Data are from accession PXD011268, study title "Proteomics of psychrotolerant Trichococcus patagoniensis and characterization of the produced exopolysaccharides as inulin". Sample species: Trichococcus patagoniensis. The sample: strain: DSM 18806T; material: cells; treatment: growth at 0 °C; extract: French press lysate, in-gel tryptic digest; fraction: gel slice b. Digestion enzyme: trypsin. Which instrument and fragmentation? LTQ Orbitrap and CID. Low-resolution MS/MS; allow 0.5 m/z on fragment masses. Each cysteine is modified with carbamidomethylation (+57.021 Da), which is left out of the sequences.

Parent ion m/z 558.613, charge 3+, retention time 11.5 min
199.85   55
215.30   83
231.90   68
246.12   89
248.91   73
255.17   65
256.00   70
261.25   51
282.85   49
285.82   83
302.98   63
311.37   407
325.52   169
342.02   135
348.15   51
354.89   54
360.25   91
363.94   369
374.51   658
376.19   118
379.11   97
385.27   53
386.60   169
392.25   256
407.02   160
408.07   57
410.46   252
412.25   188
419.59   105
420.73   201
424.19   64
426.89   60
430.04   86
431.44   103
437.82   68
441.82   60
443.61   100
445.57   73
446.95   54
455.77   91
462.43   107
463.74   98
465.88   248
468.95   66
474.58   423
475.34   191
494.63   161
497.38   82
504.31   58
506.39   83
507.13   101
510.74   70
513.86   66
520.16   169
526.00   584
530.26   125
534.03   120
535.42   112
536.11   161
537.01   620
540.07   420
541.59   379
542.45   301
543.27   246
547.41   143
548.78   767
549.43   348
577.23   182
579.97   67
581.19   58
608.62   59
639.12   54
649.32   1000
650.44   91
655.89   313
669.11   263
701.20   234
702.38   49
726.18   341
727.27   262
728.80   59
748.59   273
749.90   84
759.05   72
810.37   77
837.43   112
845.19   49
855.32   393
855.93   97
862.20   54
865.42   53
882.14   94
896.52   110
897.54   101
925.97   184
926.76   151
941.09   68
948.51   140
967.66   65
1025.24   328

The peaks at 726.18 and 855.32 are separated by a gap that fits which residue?
Observed difference: 129.14. Matching residue: glutamate (E). Residue mass: 129.04.

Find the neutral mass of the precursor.
With 1.00728 as the proton mass, (m/z − 1.00728) × 3 = 1672.817 Da.

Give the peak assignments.
  669.11 y6
  726.18 y7 +G
  855.32 y8 +E
  463.74 y9^2 +A
  1025.24 y10 +V
  407.02 b3 +RLH
  536.11 b4 +E
  649.32 b5 +I
  410.46 b7^2 +VA
  948.51 b8 +E
  474.58 b8^2
  655.89 b12^2
  379.11 a3
  363.94 y3 or y7^2
  408.07 b3 iso1
  650.44 b5 iso1

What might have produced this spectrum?
1. RLHEIVAEGGM(+15.99)THHA (99%)

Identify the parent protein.
V-type ATP synthase alpha chain (atpA, A0A2T5IRF4), residues 580 to 594.

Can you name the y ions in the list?
y6, y7, y8, y9 and y10.

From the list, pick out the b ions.
b3, b4, b5, b7, b8 and b12.

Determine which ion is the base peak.
m/z 649.32 is assigned as b5, that is, the first 5 residues (RLHEI), charge 1+.